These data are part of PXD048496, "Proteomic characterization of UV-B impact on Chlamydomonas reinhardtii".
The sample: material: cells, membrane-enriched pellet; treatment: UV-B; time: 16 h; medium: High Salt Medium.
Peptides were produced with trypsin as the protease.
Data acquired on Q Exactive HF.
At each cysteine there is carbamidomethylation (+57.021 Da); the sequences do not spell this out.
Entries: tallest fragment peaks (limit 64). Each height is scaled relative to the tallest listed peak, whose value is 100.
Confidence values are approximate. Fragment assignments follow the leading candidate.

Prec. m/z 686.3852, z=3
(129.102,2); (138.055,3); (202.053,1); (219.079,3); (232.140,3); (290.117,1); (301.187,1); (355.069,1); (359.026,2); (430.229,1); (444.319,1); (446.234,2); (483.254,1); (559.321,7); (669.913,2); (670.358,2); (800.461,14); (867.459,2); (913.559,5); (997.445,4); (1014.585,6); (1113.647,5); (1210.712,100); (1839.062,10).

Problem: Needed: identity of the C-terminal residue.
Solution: R, that is, arginine.

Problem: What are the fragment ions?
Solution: 232.140 (y2); 446.234 (y4); 559.321 (y5); 800.461 (y7); 913.559 (y8); 1014.585 (y9); 1113.647 (y10); 1210.712 (y11); 669.913 (y12²⁺); 1839.062 (y18); 219.079 (b2); 290.117 (b3); 670.358 (y6-NH3); 483.254 (b6-CH4SO); 301.187 (TAK internal)

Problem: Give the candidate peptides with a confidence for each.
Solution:
- AM(ox)ATGVTAKPVTILQIVDGR (confidence 99%)

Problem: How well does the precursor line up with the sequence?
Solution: Calc. m/z 686.3856, error -0.6 ppm.

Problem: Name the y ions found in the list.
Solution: y2, y4, y5, y7, y8, y9, y10, y11, y12 and y18.